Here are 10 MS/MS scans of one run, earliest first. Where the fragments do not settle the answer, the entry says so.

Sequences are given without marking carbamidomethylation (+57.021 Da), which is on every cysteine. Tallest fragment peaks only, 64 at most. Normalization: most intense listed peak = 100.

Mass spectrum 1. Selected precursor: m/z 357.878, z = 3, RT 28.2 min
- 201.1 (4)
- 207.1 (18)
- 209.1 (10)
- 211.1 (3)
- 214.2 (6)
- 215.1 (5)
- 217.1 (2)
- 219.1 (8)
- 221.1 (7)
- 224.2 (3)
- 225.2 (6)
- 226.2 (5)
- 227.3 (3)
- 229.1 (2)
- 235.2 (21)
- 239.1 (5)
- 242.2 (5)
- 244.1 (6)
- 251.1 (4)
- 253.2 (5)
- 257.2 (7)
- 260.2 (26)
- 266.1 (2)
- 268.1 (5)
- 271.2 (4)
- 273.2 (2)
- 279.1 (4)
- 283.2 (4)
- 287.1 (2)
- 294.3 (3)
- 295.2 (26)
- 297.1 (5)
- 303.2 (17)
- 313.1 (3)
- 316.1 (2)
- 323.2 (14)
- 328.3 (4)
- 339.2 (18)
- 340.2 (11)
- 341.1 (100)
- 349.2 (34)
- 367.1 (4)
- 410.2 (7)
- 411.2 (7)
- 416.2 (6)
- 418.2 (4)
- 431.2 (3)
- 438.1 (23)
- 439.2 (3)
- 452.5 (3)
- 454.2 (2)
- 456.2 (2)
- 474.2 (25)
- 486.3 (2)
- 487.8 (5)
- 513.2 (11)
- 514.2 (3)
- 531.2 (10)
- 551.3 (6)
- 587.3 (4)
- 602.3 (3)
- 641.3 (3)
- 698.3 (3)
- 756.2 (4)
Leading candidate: PAFDKPLGVK (confidence 85%)
Cleavages seen: 5 of 9 | Taxon: Bacillus subtilis
Peak labels:
y3 303.2
y5 513.2
y4 416.2
b4 431.2
y5 isotope 514.2
y6 641.3
b3 316.1

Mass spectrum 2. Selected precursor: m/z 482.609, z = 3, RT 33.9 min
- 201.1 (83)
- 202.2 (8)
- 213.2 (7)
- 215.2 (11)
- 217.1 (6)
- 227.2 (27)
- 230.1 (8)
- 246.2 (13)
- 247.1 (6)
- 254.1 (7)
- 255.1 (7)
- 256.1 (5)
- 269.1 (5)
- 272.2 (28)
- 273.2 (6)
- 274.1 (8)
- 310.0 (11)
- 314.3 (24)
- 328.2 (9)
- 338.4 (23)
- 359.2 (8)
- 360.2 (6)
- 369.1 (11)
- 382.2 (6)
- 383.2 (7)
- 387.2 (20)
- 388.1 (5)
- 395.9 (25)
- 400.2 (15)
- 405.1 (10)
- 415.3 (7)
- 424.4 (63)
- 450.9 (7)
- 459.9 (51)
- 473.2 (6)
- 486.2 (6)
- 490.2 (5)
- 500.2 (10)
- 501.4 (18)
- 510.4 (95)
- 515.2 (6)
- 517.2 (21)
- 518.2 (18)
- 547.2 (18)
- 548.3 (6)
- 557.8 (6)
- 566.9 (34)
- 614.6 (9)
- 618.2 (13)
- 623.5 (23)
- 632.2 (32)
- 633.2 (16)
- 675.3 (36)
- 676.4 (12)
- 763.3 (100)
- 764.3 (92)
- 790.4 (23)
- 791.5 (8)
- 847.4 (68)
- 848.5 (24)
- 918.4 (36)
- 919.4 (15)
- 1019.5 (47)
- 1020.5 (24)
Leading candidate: TVIITAGN[+0.9840]GAFKPR (confidence 98%)
Cleavages seen: 11 of 13 | Taxon: Bacillus subtilis
Peak labels:
y10++ 510.4
b2 201.1
y8 847.4
y8++ 424.4
y9++ 459.9
y10 1019.5
y6 675.3
y9 918.4
y11++ 566.9
y2 272.2
y7++ 395.9
y10 isotope 1020.5
y8 isotope 848.5
b3 314.3
y6++ 338.4
y7 790.4
y12++ 623.5
y10-H2O++ 501.4
y4 547.2
y3 400.2
y9 isotope 919.4
y5 618.2
y6 isotope 676.4
y7 isotope 791.5
y4++ 274.1
y3-NH3 383.2
y2-NH3 255.1
y2-H2O 254.1
y3-H2O 382.2
y11-H2O++ 557.8
y4 isotope 548.3

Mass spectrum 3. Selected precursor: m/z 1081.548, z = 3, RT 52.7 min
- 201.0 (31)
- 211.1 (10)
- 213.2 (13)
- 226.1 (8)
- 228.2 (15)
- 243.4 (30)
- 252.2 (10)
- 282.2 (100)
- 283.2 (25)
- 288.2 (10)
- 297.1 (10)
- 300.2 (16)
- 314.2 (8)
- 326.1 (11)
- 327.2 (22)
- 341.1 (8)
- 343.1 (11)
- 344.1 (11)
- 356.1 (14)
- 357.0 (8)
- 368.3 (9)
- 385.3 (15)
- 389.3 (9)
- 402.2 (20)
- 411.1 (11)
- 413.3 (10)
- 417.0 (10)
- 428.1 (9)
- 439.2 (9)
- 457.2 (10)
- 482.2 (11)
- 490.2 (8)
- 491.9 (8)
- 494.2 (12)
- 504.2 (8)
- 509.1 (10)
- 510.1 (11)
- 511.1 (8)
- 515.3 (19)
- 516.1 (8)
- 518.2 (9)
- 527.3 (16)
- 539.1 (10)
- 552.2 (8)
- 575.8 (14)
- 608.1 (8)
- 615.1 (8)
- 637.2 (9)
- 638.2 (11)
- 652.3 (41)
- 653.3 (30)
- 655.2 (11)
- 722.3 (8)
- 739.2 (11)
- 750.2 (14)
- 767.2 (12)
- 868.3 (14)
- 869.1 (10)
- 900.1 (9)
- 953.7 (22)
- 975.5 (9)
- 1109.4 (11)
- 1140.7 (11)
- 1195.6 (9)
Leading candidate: VTVLNQTPTAFYGLMLEDQNHTDHLNIR via the M+2 peak (confidence 80%); alternatively VTVLNQTPTAFYGLMLEDQN[+0.9840]HTDHLNIR via the M+1 peak (confidence 5%)
Taxon: Bacillus subtilis
Peak labels, assuming the first:
b3-H2O 282.2
y5 652.3
b2 201.0
y16++ 953.7
y3 402.2
y4 515.3
b3 300.2
b5 527.3
y7 or y14++ 868.3
y6 767.2
b6-NH3 638.2
b6 655.2
b4 413.3
y2 288.2
y4 isotope 516.1

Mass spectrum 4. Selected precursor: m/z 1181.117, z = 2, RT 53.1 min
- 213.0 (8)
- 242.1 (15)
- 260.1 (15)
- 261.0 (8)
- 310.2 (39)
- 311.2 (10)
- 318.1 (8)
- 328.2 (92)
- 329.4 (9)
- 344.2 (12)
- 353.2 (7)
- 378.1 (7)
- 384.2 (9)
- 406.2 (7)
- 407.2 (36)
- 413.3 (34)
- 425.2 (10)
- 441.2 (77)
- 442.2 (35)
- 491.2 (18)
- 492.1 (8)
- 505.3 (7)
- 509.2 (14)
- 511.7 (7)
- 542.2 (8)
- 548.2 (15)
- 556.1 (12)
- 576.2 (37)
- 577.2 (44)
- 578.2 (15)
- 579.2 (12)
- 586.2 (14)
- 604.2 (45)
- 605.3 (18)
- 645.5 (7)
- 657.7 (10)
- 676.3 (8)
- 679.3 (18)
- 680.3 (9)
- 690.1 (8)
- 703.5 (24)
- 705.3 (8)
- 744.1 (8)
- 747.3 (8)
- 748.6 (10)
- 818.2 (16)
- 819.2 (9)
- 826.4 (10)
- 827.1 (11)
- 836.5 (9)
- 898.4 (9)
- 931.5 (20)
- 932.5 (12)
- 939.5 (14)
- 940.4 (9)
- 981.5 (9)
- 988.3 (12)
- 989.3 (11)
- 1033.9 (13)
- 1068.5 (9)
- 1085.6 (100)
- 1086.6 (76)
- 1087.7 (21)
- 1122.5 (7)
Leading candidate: PTEIYVDGASAGNPGPSGIGIFIK via the M+1 peak (confidence 98%)
Cleavages seen: 9 of 23 | Taxon: Bacillus subtilis
Peak labels:
y11 1085.6
b3 328.2
b4 441.2
y11 isotope 1086.6
b5 604.2
y5 577.2
y3 407.2
y9 931.5
b5 isotope 605.3
y5 isotope 578.2
y2 260.1
y2-H2O 242.1
b5-H2O 586.2
y9 isotope 932.5
y7 747.3

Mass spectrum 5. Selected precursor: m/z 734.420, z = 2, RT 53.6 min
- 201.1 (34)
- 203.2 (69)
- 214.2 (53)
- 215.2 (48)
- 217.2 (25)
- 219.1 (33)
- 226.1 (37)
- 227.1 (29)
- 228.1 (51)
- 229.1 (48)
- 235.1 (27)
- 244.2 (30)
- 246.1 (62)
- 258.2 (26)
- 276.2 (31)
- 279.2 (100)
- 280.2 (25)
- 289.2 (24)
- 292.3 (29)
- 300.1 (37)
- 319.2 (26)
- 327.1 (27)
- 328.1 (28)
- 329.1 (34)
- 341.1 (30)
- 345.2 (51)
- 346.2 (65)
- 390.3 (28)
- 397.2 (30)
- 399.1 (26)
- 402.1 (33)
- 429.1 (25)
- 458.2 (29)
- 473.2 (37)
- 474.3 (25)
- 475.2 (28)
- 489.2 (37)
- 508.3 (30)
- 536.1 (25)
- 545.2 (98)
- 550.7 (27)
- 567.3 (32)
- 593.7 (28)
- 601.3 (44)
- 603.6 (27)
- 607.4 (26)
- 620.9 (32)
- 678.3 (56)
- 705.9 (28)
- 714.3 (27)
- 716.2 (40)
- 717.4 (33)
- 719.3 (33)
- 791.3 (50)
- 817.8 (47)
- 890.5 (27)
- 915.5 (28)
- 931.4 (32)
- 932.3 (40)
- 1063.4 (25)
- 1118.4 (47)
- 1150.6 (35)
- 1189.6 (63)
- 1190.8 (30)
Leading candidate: LTALHAALVNGGAFL (confidence 99%)
Cleavages seen: 8 of 14 | Taxon: Bacillus subtilis
Peak labels:
y2 279.2
b13 1189.6
b7 678.3
b8 791.3
b12 1118.4
y10 932.3
a5 508.3
b9 890.5
a3 258.2
b6 607.4
b4 399.1
b5 536.1

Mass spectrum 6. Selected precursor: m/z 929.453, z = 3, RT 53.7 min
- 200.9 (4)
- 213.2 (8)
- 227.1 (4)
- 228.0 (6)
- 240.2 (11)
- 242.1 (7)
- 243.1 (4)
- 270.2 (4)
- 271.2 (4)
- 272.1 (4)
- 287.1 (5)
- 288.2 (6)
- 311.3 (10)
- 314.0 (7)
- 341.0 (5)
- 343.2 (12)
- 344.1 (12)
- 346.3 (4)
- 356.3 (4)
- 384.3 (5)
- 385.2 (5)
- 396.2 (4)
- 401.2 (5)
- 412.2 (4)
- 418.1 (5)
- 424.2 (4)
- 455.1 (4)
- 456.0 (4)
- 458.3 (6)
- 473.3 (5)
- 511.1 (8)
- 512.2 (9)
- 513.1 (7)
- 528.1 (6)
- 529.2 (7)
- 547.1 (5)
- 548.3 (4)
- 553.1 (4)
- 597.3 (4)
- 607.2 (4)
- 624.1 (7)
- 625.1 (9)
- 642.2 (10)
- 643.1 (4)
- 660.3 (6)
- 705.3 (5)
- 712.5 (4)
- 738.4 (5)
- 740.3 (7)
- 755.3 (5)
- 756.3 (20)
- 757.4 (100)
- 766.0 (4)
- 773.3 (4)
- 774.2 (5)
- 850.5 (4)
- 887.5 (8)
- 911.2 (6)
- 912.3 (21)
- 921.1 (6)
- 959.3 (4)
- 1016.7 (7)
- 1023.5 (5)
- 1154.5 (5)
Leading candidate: ETTPAAAINCFADGGTNAHLIIEGWR via the M+1 peak (confidence 85%)
Cleavages seen: 6 of 25 | Taxon: Bacillus subtilis
Peak labels:
y6-NH3 756.3
y2-H2O 343.2
b7 642.2
y8++ 512.2
y5 660.3
y3 418.1
y4 547.1
y8 1023.5
b7 isotope 643.1
y13++ 712.5

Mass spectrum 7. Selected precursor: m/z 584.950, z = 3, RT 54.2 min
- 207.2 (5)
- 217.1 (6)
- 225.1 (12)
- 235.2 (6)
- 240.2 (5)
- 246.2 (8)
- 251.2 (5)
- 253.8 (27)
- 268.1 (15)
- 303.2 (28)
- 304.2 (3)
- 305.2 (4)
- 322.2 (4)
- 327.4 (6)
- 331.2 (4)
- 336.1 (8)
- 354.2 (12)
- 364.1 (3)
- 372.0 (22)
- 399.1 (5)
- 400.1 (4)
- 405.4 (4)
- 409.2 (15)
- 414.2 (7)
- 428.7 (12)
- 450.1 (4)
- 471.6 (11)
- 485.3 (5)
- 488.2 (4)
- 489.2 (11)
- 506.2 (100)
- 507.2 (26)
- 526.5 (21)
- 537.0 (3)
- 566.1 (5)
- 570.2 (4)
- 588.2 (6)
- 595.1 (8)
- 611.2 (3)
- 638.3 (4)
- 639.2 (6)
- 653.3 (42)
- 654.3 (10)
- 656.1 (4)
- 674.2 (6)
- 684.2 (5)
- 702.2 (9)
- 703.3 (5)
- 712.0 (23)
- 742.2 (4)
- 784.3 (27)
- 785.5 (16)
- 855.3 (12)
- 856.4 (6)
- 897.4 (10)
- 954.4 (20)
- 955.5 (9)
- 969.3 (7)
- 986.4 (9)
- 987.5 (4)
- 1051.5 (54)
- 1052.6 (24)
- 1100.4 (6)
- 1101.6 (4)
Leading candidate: GGS[-18.0106]FFSHPGLMFPSFR (confidence 85%)
Cleavages seen: 11 of 15 | Taxon: Bacillus subtilis
Peak labels:
y4 506.2
y9 1051.5
y5 653.3
y4++ 253.8
y6 784.3
y4 isotope 507.2
y9 isotope 1052.6
y12++ 712.0
y9++ 526.5
y8 954.4
y3 409.2
b9++ 428.7
y4-NH3 489.2
y5 isotope 654.3
y7 897.4
b7 702.2
y8 isotope 955.5
y10++ 595.1
b10 969.3
b11 1100.4
b10++ 485.3
b7-H2O 684.2
b7 isotope 703.3
y2 322.2
y11++ 638.3
y4-H2O 488.2
b4 331.2
b11 isotope 1101.6

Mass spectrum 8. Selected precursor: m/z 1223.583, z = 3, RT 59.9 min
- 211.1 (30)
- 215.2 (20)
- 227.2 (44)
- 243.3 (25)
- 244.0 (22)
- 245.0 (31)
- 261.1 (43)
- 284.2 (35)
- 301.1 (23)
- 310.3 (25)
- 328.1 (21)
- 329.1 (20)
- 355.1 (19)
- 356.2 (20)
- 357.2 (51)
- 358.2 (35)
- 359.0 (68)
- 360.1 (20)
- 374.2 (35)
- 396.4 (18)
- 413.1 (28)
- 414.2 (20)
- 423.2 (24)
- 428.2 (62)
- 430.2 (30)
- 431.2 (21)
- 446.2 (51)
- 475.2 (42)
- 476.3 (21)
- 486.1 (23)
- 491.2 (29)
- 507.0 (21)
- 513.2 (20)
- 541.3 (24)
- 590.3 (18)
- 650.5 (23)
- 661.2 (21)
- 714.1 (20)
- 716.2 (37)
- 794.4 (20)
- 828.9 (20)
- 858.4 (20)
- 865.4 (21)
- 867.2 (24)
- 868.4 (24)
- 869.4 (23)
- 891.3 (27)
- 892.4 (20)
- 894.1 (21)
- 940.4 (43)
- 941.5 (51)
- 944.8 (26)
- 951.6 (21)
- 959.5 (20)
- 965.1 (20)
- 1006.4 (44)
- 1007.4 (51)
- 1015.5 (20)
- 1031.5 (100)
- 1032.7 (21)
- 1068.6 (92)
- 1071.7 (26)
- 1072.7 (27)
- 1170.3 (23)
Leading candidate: LITLTN[+0.9840]HFPFDLDEEDQLIDEYDSNSQTLNK (confidence 55%); alternatively LITLTNHFPFDLDEEDQLIDEYDSNSQTLNK via the M+1 peak (confidence 30%)
Peak labels, assuming the first:
y3-NH3 357.2
y8++ 446.2
b8 941.5
b2 227.2
y9 1006.4
y2 261.1
y4 475.2
y3 374.2
y8 891.3
b3-H2O 310.3
b4-H2O 423.2
b16++ 951.6
b15++ 894.1
b3 328.1
b7 794.4
y8 isotope 892.4
y3-H2O 356.2
b17++ 1015.5

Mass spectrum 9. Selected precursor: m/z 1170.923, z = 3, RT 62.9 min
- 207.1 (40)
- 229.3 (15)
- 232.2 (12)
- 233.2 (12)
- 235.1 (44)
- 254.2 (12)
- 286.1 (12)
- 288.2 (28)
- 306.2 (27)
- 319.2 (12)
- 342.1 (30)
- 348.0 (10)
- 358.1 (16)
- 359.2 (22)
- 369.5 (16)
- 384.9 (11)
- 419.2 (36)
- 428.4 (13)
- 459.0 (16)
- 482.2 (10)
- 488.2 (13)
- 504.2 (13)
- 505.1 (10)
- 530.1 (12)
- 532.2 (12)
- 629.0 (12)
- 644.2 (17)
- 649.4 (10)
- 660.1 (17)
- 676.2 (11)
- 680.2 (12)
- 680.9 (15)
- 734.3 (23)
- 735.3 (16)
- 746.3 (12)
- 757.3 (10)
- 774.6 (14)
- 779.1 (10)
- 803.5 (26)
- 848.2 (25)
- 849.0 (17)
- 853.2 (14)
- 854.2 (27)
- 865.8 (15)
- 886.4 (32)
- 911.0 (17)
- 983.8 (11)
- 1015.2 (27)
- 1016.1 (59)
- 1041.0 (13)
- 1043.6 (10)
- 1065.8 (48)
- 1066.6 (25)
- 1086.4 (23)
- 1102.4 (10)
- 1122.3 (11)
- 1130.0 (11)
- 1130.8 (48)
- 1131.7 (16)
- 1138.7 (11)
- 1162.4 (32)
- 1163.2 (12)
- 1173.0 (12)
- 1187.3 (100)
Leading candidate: SFLDENGFLDIETPILTGSTPEGARDYLVPSR via the M+1 peak (confidence 85%); alternatively SFLDEN[+0.9840]GFLDIETPILTGSTPEGARDYLVPSR (confidence 5%)
Cleavages seen: 7 of 31 | Taxon: Bacillus subtilis
Peak labels, assuming the first:
y20++ 1065.8
b2 235.1
a2 207.1
y3-NH3 342.1
y19++ 1015.2
y6 734.3
y3 359.2
b7-NH3 746.3
y21++ 1130.0
b3 348.0

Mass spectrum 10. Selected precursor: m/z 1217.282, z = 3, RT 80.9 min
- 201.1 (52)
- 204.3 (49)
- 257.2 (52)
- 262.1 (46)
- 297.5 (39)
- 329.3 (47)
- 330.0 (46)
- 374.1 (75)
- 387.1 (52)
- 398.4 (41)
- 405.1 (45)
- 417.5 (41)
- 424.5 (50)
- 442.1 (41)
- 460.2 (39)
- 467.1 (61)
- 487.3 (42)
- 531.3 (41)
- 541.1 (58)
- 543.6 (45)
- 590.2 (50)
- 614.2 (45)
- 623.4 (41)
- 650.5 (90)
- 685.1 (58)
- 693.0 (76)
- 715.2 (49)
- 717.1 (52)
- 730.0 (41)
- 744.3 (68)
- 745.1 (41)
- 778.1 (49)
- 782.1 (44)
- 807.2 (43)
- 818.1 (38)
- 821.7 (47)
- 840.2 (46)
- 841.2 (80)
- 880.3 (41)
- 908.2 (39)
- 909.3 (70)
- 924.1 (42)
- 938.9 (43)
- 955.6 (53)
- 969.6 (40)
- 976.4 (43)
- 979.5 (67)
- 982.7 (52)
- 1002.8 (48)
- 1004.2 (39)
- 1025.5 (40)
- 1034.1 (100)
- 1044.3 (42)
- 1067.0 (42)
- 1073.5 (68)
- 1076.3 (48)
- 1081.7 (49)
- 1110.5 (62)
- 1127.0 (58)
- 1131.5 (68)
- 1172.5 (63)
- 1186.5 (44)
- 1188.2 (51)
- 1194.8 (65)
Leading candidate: HDTIGVDAVAMCVNDVLAQGAEPLFFLDYLAVGK via the M+1 peak (confidence 85%)
Cleavages seen: 13 of 33 | Taxon: Bacillus subtilis
Peak labels:
b20++ 1034.1
y6 650.5
y4 374.1
b10 979.5
y10 1172.5
b11 1110.5
b4 467.1
y2 204.3
b8++ 405.1
y18++ 976.4
y5 487.3
y9 1025.5
b9 908.2

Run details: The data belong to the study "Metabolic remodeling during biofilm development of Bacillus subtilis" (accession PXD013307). The specimen is from Bacillus subtilis subsp. subtilis NCIB 3610 = ATCC 6051 = DSM 10. Conditions of this sample: strain: NCIB 3610; material: pellicle biofilm cells; time: 32 h. Digestion was done with trypsin. Fragmentation type: HCD. Fragment tolerance: 0.5 m/z.